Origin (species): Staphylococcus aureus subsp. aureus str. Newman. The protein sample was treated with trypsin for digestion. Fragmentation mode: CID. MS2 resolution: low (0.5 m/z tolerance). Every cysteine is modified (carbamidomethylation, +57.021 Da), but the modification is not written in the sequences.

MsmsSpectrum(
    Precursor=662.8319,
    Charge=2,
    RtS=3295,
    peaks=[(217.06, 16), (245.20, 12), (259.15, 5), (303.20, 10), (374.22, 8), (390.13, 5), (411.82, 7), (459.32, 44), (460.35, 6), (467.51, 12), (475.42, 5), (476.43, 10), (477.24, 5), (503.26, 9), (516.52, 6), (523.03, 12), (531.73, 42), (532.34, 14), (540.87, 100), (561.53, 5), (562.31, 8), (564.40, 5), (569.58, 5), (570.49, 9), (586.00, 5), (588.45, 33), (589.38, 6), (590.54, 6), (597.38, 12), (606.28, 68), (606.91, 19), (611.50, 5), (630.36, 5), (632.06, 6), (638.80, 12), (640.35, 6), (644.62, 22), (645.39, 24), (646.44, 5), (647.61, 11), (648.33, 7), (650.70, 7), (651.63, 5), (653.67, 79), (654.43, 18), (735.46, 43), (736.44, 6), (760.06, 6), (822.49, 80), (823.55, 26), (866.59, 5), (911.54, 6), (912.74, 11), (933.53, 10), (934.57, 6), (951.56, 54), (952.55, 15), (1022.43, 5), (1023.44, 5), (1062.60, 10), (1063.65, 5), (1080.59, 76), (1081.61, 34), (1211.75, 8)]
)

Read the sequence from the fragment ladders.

The precursor ion at m/z 662.8319 carries charge 2+, so its neutral mass is 1323.649 Da.

Beginning at water plus a proton (19.018), read the y ions from the C-terminus:
y2 303.20: +284.18 = a gap that fits F + H, or H + M(+15.99), or K/Q + R (order open)
y(n) 459.32: +156.12 = a gap that fits R, or G + V (order open)
y(n) 588.45: +129.13 = E
y(n) 735.46: +147.01 = F
y(n) 822.49: +87.03 = S
y(n) 951.56: +129.07 = E
y(n) 1080.59: +129.03 = E
y(n) 1211.75: +131.16 = M
Step from the final y ion to the whole peptide (MH+): 112.91 = L/I

b series, N-terminal residue first, counted from a proton (1.007):
b2 245.20: +244.19 = a gap that fits D + E, or F + P, or L/I + M, or M(+15.99) + P (order open)
b3 374.22: +129.02 = E
b4 503.26: +129.04 = E
b(n) 1022.43: +519.17 = an open gap
Interval from the last b ion to the full peptide (MH+ less H2O): 284.22 = a gap that fits F + H, or H + M(+15.99), or K/Q + R (order open)

Result: LMEESFE(156.12 Da)(284.18 Da), incomplete where a mass is shown. I and L are not distinguished.

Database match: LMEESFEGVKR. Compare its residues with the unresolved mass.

GV accounts for the 156.12 gap (calc. 156.090).
KR accounts for the 284.18 gap (calc. 284.196).
Calculated mass 1323.649 Da; observed 1323.649 Da.

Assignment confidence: 0.99
Ion assignments:
303.20: y2
459.32: y4
588.45: y5
735.46: y6
822.49: y7
411.82: y7^2
951.56: y8
476.43: y8^2
1080.59: y9
540.87: y9^2
1211.75: y10
606.28: y10^2
245.20: b2
374.22: b3
503.26: b4
1022.43: b9
570.49: y5-H2O
933.53: y8-H2O
467.51: y8-H2O^2
1062.60: y9-H2O
597.38: y10-H2O^2
217.06: a2
475.42: a4
562.31: a5
653.67: prec-H2O^2
460.35: y4+i
589.38: y5+i
736.44: y6+i
823.55: y7+i
952.55: y8+i
1081.61: y9+i